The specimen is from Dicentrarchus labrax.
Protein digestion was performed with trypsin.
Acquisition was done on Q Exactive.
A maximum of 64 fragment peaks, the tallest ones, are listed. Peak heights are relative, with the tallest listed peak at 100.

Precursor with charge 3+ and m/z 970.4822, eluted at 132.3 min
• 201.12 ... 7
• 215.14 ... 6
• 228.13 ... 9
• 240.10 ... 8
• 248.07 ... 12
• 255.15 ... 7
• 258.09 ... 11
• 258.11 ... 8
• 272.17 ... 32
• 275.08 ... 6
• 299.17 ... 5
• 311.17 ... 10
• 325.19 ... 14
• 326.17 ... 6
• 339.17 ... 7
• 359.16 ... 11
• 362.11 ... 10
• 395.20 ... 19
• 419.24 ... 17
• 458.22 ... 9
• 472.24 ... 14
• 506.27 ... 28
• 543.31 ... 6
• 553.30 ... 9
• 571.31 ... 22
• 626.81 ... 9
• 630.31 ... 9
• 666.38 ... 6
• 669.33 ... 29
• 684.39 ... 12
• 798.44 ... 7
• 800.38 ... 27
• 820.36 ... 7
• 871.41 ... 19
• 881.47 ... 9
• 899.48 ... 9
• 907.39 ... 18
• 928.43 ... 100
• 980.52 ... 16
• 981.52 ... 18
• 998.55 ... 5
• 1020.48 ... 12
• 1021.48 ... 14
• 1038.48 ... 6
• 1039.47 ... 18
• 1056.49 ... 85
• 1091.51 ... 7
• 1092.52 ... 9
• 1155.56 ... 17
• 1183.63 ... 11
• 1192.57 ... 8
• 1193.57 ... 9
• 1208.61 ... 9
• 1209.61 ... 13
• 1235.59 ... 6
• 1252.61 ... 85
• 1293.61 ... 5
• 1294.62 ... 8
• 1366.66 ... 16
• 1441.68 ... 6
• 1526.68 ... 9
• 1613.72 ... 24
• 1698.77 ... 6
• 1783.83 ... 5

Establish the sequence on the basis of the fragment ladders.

The precursor is at m/z 970.4822, its charge is 3+, and its neutral mass is 2908.425 Da.

y series, read from the C-terminus, starting from water plus a proton (19.018):
y2 272.17: +253.15 = a gap that fits P + R (order open)
y3 419.24: +147.07 = F
y4 506.27: +87.03 = S
y5 669.33: +163.06 = Y
y6 800.38: +131.05 = M
y7 871.41: +71.03 = A
y8 928.43: +57.02 = G
y9 1056.49: +128.06 = Q
y10 1155.56: +99.07 = V
y11 1252.61: +97.05 = P
y12 1366.66: +114.05 = N
y13 1526.68: +160.02 = C(+57.02)
y14 1613.72: +87.04 = S
y16 1783.83: +170.11 = a gap that fits A + V, or G + L/I (order open)
From the last y ion to the intact peptide (MH+): 1125.60 = an open gap

b ladder, starting at 1.007 for a proton, read from the N-terminus:
b2 215.14: +214.13 = a gap that fits L/I + T (order open)
b4 472.24: +257.10 = a gap that fits A + W, or C(+57.02) + P, or E + Q (order open)
b5 571.31: +99.07 = V
b6 684.39: +113.08 = L/I
b7 798.44: +114.05 = N
b8 899.48: +101.04 = T
b9 998.55: +99.07 = V
b11 1183.63: +185.08 = a gap that fits A + N, or G + Q (order open)

Between the cleavages of b 998.55 and y 1783.83, by the precursor mass: 128.06 = Q
Between the cleavages of b 1183.63 and y 1783.83, by the precursor mass: 57.02 = G
Between the cleavages of b 1183.63 and y 1613.72, by the precursor mass: 113.09 = L/I

Combined: {214.13}{257.10}VLNTVQGLSC[+57.0215]NPVQGAMYSF{253.15}. These steps give only the mass of each gap. Each L may be isoleucine.

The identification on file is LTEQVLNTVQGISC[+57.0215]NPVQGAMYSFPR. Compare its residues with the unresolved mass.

214.13: LT, 214.132 by calculation
257.10: EQ, 257.101 by calculation
253.15: PR, 253.154 by calculation
The whole peptide comes to 2908.421 Da, against 2908.425 measured.

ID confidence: almost certain, 99%
Matched peaks: {"201.12": "internal TV", "215.14": "b2", "228.13": "internal QV", "240.10": "internal EQ-H2O", "248.07": "internal SC[+57.0215]", "255.15": "y2-NH3", "258.11": "internal EQ", "272.17": "y2", "275.08": "internal C[+57.0215]N", "299.17": "internal QGI", "311.17": "internal NPV", "325.19": "internal PVQ", "326.17": "b3-H2O", "359.16": "internal TEQ", "362.11": "internal SC[+57.0215]N", "419.24": "y3", "458.22": "internal TEQV", "472.24": "b4", "506.27": "y4", "543.31": "a5", "553.30": "b5-H2O", "571.31": "b5", "626.81": "y11++", "666.38": "b6-H2O", "669.33": "y5", "684.39": "b6", "798.44": "b7", "800.38": "y6", "871.41": "y7", "881.47": "b8-H2O", "899.48": "b8", "928.43": "y8", "981.52": "b9-NH3", "998.55": "b9", "1038.48": "y9-H2O", "1039.47": "y9-NH3", "1056.49": "y9", "1155.56": "y10", "1183.63": "b11", "1235.59": "y11-NH3", "1252.61": "y11", "1366.66": "y12", "1526.68": "y13", "1613.72": "y14", "1783.83": "y16"}